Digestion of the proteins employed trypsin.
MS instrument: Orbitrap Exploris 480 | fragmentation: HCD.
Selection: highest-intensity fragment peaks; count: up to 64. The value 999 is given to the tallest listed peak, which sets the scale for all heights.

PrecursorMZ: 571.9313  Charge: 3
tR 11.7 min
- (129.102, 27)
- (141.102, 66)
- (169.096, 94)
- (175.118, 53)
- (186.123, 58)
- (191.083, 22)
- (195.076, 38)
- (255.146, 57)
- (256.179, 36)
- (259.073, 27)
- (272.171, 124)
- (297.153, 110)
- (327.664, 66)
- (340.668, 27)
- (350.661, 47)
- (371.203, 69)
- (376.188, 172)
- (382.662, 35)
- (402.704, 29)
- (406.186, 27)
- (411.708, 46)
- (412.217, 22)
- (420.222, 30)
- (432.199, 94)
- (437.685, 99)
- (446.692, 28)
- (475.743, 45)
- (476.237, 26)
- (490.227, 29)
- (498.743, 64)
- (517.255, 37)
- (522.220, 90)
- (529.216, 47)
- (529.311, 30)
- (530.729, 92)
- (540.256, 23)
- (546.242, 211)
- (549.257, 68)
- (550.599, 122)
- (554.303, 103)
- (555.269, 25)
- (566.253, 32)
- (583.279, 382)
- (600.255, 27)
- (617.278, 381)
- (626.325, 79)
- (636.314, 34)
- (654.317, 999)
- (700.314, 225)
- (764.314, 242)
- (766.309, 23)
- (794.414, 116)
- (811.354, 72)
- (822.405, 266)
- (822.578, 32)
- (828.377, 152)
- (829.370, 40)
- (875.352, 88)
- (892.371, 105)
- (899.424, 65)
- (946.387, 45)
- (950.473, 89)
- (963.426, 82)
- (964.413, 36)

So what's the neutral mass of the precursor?
Mass (neutral) 1712.772 Da, computed as (m/z − 1.00728) × 3.

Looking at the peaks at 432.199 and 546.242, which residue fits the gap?
Between the peaks lies a gap of 114.043, matching asparagine (N), for which the residue mass is 114.043.

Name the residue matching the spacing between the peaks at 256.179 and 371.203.
Difference 115.024, in line with aspartate (D) (residue mass 115.027).

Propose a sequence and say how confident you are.
VRDPDAPAQM(ox)ANC(cam)PR
Match probability: 99%
Not ruled out: none found

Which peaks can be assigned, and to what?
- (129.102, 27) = none
- (141.102, 66) = int AP-CO
- (169.096, 94) = int AP
- (175.118, 53) = y1
- (186.123, 58) = none
- (191.083, 22) = none
- (195.076, 38) = none
- (255.146, 57) = y2-NH3
- (256.179, 36) = b2
- (259.073, 27) = none
- (272.171, 124) = y2
- (297.153, 110) = int PAQ
- (327.664, 66) = b6(2+)
- (340.668, 27) = none
- (350.661, 47) = y6-CH4SO(2+)
- (371.203, 69) = b3
- (376.188, 172) = b7(2+)
- (382.662, 35) = y6(2+)
- (402.704, 29) = b8-H2O(2+)
- (406.186, 27) = none
- (411.708, 46) = b8(2+)
- (412.217, 22) = none
- (420.222, 30) = none
- (432.199, 94) = y3
- (437.685, 99) = none
- (446.692, 28) = y7(2+)
- (475.743, 45) = b9(2+)
- (476.237, 26) = none
- (490.227, 29) = none
- (498.743, 64) = none
- (517.255, 37) = none
- (522.220, 90) = y9-NH3(2+)
- (529.216, 47) = y4-NH3
- (529.311, 30) = none
- (530.729, 92) = y9(2+)
- (540.256, 23) = b10-H2O(2+)
- (546.242, 211) = y4
- (549.257, 68) = b10(2+)
- (550.599, 122) = p-CH4SO(3+)
- (554.303, 103) = none
- (555.269, 25) = none
- (566.253, 32) = y10(2+)
- (583.279, 382) = b5
- (600.255, 27) = y5-NH3
- (617.278, 381) = y5
- (626.325, 79) = a6
- (636.314, 34) = b6-H2O
- (654.317, 999) = b6
- (700.314, 225) = y6-CH4SO
- (764.314, 242) = y6
- (766.309, 23) = none
- (794.414, 116) = a8
- (811.354, 72) = none
- (822.405, 266) = b8
- (822.578, 32) = none
- (828.377, 152) = y7-CH4SO
- (829.370, 40) = none
- (875.352, 88) = y7-NH3
- (892.371, 105) = y7
- (899.424, 65) = none
- (946.387, 45) = y8-NH3
- (950.473, 89) = b9
- (963.426, 82) = none
- (964.413, 36) = none

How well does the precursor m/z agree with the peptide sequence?
The mass error is -0.1 ppm, as the calculated m/z is 571.9314.

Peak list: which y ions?
y1, y2, y3, y4, y5, y6, y7, y9 and y10.